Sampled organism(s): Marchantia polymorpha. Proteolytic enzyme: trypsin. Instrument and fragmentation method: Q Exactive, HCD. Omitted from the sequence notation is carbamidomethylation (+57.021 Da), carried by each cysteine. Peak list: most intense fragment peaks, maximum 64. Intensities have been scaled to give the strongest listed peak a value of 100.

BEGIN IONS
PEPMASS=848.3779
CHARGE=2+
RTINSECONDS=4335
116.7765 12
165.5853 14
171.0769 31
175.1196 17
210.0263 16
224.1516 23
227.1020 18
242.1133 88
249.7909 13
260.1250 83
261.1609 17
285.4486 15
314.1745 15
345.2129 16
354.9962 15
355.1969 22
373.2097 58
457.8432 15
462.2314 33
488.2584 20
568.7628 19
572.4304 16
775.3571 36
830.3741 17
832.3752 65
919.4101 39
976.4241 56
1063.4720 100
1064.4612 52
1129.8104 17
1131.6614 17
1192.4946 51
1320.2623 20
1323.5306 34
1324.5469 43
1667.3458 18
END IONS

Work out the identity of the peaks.
175.1196 y1 +R; 462.2314 y4 +TAD; 775.3571 y7 +PSE; 832.3752 y8 +G; 919.4101 y9 +S; 976.4241 y10 +G; 1063.4720 y11 +S; 1192.4946 y12 +E; 1323.5306 y13 +M; 260.1250 b3 +STA; 373.2097 b4 +L; 171.0769 b2-H2O; 242.1133 b3-H2O; 355.1969 b4-H2O; 345.2129 a4

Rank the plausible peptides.
STALMESGSGPSETADR 0.99